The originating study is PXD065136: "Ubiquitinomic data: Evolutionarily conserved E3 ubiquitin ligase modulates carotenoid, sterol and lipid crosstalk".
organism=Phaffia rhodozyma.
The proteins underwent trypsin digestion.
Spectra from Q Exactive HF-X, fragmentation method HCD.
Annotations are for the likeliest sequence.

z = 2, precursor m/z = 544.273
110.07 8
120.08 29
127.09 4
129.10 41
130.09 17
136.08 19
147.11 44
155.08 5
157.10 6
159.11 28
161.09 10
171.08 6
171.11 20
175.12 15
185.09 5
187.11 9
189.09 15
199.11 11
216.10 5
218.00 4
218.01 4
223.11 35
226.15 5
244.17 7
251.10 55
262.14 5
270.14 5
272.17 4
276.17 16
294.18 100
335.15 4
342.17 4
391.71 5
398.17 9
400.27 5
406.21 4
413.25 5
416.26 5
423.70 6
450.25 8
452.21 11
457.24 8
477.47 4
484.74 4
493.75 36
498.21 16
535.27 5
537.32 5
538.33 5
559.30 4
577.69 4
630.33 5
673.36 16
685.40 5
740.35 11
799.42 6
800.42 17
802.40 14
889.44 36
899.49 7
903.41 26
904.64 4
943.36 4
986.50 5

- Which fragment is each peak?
  175.12	y1 +R
416.26	y3 +QL
673.36	y5 +QE
802.40	y6 +E
889.44	y7 +S
493.75	y8++ +P
199.11	b2 +TP
484.74	y8-H2O++
171.11	a2
535.27	precursor-H2O++

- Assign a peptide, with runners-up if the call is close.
  * TPSEQEQLR - 0.99